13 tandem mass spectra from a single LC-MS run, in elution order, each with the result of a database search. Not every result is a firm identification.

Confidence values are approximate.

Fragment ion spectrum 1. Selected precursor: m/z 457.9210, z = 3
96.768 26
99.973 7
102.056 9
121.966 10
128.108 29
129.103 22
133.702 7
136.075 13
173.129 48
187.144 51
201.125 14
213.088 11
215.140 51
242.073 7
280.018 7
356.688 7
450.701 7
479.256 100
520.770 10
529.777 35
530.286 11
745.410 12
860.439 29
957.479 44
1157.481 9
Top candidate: VTLTPDEEARLK, strong, 90%
Error: +0.5 ppm
Bonds covered: 5 of 11
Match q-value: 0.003
Annotated peaks:
479.26	y8 2+
215.14	int TL
187.14	int TL-CO
173.13	a2
529.78	y9 2+
860.44	y7
129.10	y1-H2O
201.13	b2
745.41	y6
213.09	int PD
520.77	y9-H2O 2+
102.06	E immonium

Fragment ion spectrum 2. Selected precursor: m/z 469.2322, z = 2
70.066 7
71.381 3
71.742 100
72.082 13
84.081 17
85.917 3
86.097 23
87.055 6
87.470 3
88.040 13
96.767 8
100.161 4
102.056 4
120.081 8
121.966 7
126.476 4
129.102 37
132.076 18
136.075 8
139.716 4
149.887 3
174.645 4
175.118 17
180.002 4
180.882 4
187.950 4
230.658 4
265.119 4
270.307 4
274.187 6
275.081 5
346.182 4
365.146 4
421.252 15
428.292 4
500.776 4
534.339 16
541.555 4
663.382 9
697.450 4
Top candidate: NC[+57.0215]ELFVR, very strong, 98%
Error: +1.2 ppm
Bonds covered: 5 of 6
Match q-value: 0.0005
Annotated peaks:
86.10	L/I immonium
175.12	y1
534.34	y4
421.25	y3
72.08	V immonium
663.38	y5
120.08	F immonium
274.19	y2
87.06	a1
275.08	b2
102.06	E immonium

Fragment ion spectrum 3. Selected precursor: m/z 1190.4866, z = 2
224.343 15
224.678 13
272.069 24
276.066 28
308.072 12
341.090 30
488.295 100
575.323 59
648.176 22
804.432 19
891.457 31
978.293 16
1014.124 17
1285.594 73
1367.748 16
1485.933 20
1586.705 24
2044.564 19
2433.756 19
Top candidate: EC[+57.0215]C[+57.0215]DTQDSVSC[+57.0215]FSTQSPLMK, strong, 90%
Error: +4.2 ppm
Bonds covered: 6 of 19
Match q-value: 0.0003
Annotated peaks:
488.30	y4
1285.59	y11
575.32	y5
891.46	y8
276.07	int C[+57.0215]D
1586.71	y14
272.07	b2-H2O
648.18	b5-H2O
804.43	y7
978.29	b8-H2O

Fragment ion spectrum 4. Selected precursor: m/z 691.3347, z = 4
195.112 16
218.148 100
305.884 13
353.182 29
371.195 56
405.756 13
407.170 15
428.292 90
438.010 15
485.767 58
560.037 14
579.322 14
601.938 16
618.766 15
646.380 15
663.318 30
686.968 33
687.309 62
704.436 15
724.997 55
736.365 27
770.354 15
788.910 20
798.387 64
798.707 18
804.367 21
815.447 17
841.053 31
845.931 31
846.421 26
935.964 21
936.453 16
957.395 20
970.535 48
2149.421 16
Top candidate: [+42.0106]-AKEWGYASHNGPEHWHELYPIAK, strong, 90%
Error: +2.2 ppm
Bonds covered: 8 of 22
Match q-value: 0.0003
Annotated peaks:
218.15	y2
428.29	y4
485.77	y8 2+
371.20	b3
970.54	y8
686.97	b17 3+
845.93	y14 2+
841.05	y21 3+
353.18	b3-H2O
788.91	y13 2+
704.44	y6
407.17	int WGY

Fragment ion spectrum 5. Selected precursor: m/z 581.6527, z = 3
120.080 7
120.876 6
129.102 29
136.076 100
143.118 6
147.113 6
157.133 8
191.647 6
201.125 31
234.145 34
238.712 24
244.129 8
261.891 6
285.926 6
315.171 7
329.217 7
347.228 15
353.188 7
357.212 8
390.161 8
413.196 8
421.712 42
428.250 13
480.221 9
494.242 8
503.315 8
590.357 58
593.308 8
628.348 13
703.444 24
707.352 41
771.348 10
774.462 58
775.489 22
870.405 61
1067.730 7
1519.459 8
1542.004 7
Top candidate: VAGHDINYVALSGVLSK, very strong, 99%
Error: -0.0 ppm
Bonds covered: 11 of 16
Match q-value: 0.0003
Annotated peaks:
136.08	Y immonium
870.41	b8
590.36	y6
774.46	y8
707.35	b7
234.15	y2
201.13	int LS
129.10	y1-H2O
703.44	y7
347.23	y3
480.22	b5
357.21	int LSGV
593.31	b6
503.32	y5
244.13	int SGV
329.22	y3-H2O
147.11	y1
143.12	a2

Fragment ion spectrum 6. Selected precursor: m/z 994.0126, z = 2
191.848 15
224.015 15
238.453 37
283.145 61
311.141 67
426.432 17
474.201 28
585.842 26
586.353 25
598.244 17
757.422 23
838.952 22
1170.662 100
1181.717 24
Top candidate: FYYIDDPKGLEVSITAR, weak, 60%
Annotated peaks:
1170.66	y11
311.14	b2
283.15	a2
474.20	b3
585.84	y11 2+
757.42	y14 2+
838.95	y15 2+

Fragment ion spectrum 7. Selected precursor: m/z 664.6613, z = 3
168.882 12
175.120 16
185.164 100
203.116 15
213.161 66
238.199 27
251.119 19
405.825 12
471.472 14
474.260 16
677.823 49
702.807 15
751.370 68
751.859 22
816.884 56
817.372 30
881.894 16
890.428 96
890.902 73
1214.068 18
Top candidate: VLFMFYEDMKEDIRR, strong, 90%
Error: -1.2 ppm
Bonds covered: 6 of 14
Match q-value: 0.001
Annotated peaks:
185.16	a2
890.43	y13 2+
751.37	y11 2+
213.16	b2
816.88	y12 2+
677.82	y10 2+
881.89	y13-NH3 2+
175.12	y1
474.26	y7 2+

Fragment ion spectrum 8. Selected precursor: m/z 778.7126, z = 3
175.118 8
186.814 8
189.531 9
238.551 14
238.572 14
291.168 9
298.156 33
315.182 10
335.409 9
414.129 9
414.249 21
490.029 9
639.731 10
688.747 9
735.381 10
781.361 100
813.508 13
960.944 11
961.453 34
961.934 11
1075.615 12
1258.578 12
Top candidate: WKVPFDPRDTFQSEFYSGK, weak, 60%
Annotated peaks:
781.36	y13 2+
298.16	b2-NH3
414.25	b3
960.94	y16 2+
315.18	b2
291.17	y3

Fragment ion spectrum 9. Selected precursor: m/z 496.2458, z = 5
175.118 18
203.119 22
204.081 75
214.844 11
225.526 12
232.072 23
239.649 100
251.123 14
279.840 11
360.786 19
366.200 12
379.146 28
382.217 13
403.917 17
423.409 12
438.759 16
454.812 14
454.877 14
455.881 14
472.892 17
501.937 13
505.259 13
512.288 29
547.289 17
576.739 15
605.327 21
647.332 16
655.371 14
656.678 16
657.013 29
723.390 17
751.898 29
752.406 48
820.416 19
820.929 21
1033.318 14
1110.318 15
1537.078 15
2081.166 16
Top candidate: C[+57.0215]AFMGSLAHGHVADFLVADFRR, very strong, 99%
Error: +1.4 ppm
Bonds covered: 12 of 21
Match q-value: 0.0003
Annotated peaks:
239.65	y3 2+
204.08	a2
752.41	y13 2+ M+1
751.90	y13 2+
512.29	y8 2+
657.01	y18 3+ M+1
379.15	b3
232.07	b2
605.33	y10 2+
820.42	y14 2+
175.12	y1
547.29	y14 3+
723.39	y12 2+
438.76	y7 2+
656.68	y18 3+
647.33	y5-NH3
382.22	y6 2+

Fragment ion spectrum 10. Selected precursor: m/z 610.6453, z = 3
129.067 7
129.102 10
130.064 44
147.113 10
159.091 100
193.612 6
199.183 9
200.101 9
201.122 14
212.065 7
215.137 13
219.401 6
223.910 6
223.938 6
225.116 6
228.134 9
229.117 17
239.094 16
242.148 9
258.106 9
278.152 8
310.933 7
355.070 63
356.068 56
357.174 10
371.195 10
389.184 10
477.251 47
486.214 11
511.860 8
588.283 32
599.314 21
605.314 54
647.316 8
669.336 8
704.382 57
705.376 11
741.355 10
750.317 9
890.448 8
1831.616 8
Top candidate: IDLQEINNWVQAQMK, very strong, 99%
Error: -0.1 ppm
Bonds covered: 8 of 14
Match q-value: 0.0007
Annotated peaks:
159.09	W immonium
704.38	y6
605.31	y5
477.25	y4
588.28	y5-NH3
599.31	b5
229.12	b2
201.12	a2
147.11	y1
371.20	int LQE
389.18	y3-NH3
129.10	y1-H2O
228.13	int IN
890.45	y7
278.15	y2

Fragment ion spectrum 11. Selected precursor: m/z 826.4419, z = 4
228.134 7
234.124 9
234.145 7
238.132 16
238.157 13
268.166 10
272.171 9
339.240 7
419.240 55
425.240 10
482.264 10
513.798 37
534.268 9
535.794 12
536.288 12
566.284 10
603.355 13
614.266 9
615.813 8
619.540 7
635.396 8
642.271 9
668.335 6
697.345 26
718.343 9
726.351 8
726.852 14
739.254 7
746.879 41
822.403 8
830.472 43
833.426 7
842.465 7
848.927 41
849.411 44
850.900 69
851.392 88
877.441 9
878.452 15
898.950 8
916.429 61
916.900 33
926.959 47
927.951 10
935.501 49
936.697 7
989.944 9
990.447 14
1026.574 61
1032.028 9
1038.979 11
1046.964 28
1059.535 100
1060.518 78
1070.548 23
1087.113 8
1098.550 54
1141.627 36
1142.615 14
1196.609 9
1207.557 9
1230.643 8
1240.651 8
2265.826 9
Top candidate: KNPREDYLDVYVFGVGPLVDPVNINALASK, strong, 90%
Error: +1.2 ppm
Bonds covered: 12 of 29
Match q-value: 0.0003
Annotated peaks:
1026.57	y10
926.96	b16 2+
830.47	y8
848.93	b14 2+
746.88	b12 2+
513.80	y10 2+
1141.63	y11
697.35	b11 2+
603.36	y6
425.24	int PLVD
268.17	int GPL
566.28	b9 2+
1032.03	b18 2+
615.81	b10 2+
234.15	y2

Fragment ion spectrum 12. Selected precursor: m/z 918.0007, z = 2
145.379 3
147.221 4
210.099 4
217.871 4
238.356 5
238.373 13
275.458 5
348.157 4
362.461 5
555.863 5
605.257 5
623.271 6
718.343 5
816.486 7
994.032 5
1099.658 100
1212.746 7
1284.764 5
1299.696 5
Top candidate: ADTTYALPSVSALVSALR, weak, 60%
Annotated peaks:
1099.66	y11
1212.75	y12
816.49	y8
623.27	b6
605.26	b6-H2O
718.34	b7-H2O

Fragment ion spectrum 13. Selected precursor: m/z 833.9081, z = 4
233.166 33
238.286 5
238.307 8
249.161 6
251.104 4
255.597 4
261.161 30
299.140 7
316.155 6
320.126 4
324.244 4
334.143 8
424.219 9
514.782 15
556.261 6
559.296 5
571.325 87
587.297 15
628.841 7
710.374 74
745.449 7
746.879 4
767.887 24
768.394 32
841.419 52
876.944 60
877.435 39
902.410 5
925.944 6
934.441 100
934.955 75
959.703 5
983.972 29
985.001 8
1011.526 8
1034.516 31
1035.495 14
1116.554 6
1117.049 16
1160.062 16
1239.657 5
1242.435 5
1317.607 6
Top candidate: IFYYIDSLSYTVDAFDYDLPTGQISNRR, strong, 90%
Error: -0.1 ppm
Bonds covered: 13 of 27
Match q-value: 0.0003
Annotated peaks:
934.44	y16 2+
571.33	y10 2+
710.37	y12 2+
876.94	y15 2+
841.42	y14 2+
233.17	a2
768.39	y13 2+ M+1
1034.52	y18 2+
261.16	b2
983.97	y17 2+
767.89	y13 2+
587.30	b4
514.78	y9 2+
424.22	b3
334.14	int DAF
1011.53	y9-NH3
628.84	y11 2+
925.94	y16-NH3 2+
1239.66	y11-NH3
559.30	a4
251.10	int SY

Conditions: The specimen is from Rattus norvegicus. The study examines how the pesticide and mitochondrial complex I inhibitor tebufenpyrad affects liver cells using proteomics. Primary rat hepatocytes were exposed for 24 hours to tebufenpyrad or a DMSO solvent control in triplicate, and both cell lysates and culture media (secretome) were analysed. The sample: treatment: vehicle (DMSO); dose: 0 µM (1% DMSO); time: 24 h. The proteins were cleaved with trypsin. Recorded on Q Exactive.